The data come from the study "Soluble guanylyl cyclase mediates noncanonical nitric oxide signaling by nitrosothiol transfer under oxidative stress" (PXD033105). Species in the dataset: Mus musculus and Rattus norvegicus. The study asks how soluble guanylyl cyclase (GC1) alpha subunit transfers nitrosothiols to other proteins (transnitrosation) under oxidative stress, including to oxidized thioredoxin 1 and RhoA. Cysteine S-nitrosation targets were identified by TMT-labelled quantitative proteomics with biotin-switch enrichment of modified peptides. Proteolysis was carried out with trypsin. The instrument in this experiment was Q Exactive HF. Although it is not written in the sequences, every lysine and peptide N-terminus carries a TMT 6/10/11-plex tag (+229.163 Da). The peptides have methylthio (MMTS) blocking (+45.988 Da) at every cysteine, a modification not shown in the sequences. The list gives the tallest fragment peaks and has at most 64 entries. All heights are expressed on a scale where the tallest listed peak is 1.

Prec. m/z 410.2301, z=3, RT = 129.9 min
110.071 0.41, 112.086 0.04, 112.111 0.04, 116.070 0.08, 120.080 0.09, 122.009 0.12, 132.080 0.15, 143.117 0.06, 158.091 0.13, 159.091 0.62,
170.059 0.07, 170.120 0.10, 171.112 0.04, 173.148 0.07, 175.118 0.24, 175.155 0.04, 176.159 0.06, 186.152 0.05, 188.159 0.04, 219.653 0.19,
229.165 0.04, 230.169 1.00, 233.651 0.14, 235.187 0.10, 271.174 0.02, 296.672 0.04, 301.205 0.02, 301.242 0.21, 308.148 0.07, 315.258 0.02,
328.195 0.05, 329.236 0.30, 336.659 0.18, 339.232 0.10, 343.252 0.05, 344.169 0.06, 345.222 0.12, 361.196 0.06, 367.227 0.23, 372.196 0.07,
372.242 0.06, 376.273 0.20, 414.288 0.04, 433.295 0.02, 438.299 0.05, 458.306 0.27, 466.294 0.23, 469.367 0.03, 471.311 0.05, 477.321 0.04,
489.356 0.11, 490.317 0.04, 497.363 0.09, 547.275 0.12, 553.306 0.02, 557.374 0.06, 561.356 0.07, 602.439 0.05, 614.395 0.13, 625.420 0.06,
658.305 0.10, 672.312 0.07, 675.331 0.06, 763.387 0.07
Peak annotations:
y1 +R: 175.12
y3 +GL: 345.22
y4 +L: 458.31
y5 +V: 557.37
y6 +G: 614.40
y7 +C: 763.39
b1 +V: 329.24
b2 +H: 466.29
b2^2: 233.65
b3^2 +C: 308.15
b4 +G: 672.31
b4^2: 336.66
y1-NH3: 158.09
y2-NH3: 271.17
y3-NH3: 328.20
a1: 301.24
a2: 438.30
imm H: 110.07
imm R-NH3: 112.09
whole tag: 230.17
Best hit: VHCGVLGLR - 0.99
Formula: C50[13C]4H94N15[15N]O12S2; Error: -8.0 ppm; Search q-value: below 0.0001